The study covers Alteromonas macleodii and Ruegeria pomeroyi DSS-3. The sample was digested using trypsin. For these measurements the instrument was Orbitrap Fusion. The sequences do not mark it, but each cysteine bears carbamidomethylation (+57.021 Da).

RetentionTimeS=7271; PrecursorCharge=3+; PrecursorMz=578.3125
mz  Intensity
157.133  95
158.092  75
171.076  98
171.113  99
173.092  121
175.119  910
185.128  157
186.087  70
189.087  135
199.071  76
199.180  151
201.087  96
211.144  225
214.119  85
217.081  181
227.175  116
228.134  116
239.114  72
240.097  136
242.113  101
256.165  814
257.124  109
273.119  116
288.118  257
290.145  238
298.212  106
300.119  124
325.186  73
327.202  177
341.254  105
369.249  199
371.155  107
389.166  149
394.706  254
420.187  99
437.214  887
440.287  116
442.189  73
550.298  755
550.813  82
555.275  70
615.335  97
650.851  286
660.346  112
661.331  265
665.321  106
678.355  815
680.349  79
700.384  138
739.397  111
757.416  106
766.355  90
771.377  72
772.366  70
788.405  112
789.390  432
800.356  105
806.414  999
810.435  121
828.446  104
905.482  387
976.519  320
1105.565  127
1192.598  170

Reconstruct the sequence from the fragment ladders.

With m/z 578.3125 and charge 3+, the precursor has a neutral mass of 1731.916 Da.

The y series goes from the C-terminus, and its starting value is water plus a proton (19.018):
y1 175.119: +156.101 = R
y2 290.145: +115.026 = D
y3 437.214: +147.069 = F
y4 550.298: +113.084 = L/I
y5 678.355: +128.057 = Q
y6 806.414: +128.059 = Q
y7 905.482: +99.068 = V
y8 976.519: +71.037 = A
y9 1105.565: +129.046 = E
y10 1192.598: +87.033 = S
Subtract the last y ion from the whole peptide (MH+): 540.32 = residues left unassigned

With a proton (1.007) as the starting point, the b ladder from the N-terminus reads:
b 256.165: +255.158 = a gap that could be R + V
b 369.249: +113.084 = L/I
b 440.287: +71.038 = A
b 828.446: +388.159 = residues left unassigned

Given the precursor mass, the b ion at 440.287 and the y ion at 1192.598 break bonds that are 101.05 apart: T

Result: <gap 255.158>LATSEAVQQLFDR, incomplete where a mass is shown. L stands for leucine or isoleucine, which have the same mass.

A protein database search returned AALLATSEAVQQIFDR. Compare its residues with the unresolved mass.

- AAL: calculated 255.158, observed 255.158
The peptide's calculated mass is 1731.916 Da.

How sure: very high, 99%
Peak identities:
157.133  int(AL-28)
158.092  y1-17
171.076  int(TS-18)
171.113  int(AV)
173.092  int(AT)
175.119  y1
185.128  int(AL)
189.087  int(TS)
199.071  int(SE-18)
199.180  int(LL-28)
201.087  int(EA)
217.081  int(SE)
227.175  int(LL)
228.134  int(VQ)
256.165  b3
257.124  int(QQ)
273.119  y2-17
288.118  int(SEA)
290.145  y2
298.212  int(ALL)
341.254  a4
369.249  b4
389.166  int(ATSE)
394.706  y6-18^2
420.187  y3-17
437.214  y3
440.287  b5
550.298  y4
660.346  y5-18
661.331  y5-17
678.355  y5
788.405  y6-18
789.390  y6-17
806.414  y6
810.435  b9-18
828.446  b9
905.482  y7
976.519  y8
1105.565  y9
1192.598  y10